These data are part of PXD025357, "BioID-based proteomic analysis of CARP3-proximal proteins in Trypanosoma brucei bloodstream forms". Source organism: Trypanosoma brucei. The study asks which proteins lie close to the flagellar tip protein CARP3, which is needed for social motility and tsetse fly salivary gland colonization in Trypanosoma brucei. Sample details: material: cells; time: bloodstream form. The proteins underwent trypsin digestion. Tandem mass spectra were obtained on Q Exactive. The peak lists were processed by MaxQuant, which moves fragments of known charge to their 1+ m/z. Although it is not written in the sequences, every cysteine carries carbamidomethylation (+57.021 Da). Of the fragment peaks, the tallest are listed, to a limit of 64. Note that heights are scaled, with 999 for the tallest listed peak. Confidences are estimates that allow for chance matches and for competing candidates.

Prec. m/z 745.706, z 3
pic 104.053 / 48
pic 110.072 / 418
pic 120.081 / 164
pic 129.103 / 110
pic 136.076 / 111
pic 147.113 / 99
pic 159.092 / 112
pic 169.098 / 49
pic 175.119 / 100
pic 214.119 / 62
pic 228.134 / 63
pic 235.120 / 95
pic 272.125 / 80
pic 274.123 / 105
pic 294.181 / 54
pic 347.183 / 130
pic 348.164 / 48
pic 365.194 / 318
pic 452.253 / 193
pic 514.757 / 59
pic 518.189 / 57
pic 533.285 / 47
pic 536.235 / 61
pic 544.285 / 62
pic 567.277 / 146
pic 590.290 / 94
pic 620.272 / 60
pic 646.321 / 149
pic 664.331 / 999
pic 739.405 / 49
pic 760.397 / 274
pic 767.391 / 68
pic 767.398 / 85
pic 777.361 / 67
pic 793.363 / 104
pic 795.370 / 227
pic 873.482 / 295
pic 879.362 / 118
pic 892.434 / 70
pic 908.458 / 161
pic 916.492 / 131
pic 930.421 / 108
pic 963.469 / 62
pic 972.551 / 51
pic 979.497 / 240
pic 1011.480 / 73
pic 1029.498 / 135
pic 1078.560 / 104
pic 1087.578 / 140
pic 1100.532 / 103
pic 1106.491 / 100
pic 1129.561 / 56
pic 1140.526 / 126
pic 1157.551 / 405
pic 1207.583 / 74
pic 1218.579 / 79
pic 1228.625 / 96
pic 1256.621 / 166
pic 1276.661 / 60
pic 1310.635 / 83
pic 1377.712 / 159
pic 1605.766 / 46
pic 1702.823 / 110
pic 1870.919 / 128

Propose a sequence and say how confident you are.
LNHPAPHFNEVALMPN(+0.98)GTFK (prob. 99%)

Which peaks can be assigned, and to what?
104.053: Imm-M, 110.072: Imm-H, 120.081: Imm-F, 129.103: y1-H2O, 147.113: y1, 169.098: int(PA), 228.134: b2, 235.120: int(HP), 294.181: y2, 347.183: b3-H2O, 348.164: b3-NH3, 365.194: b3, 452.253: y4, 514.757: b9²⁺, 533.285: b5, 567.277: y5, 646.321: y6-H2O, 664.331: y6, 739.405: a7, 767.398: b7, 777.361: y7-H2O, 795.370: y7, 892.434: b16²⁺, 908.458: y8, 979.497: y9, 1011.480: b9-NH3, 1078.560: y10, 1129.561: a10, 1140.526: b10-NH3, 1157.551: b10, 1228.625: a11, 1256.621: b11, 1310.635: b12-NH3, 1605.766: y14, 1702.823: y15, 1870.919: y17

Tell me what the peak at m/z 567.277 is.
m/z 567.277 is y5: the last 5 residues (NGTFK), charge 1+.

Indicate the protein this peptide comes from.
thioredoxin-dependent peroxiredoxin (Tb09.160.4250, Q38EX8), residues 8 to 27.

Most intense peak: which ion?
What appears at m/z 664.331 is y6, namely the last 6 residues (PNGTFK), charge 1+.

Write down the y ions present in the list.
y1, y2, y4, y5, y6, y7, y8, y9, y10, y14, y15 and y17.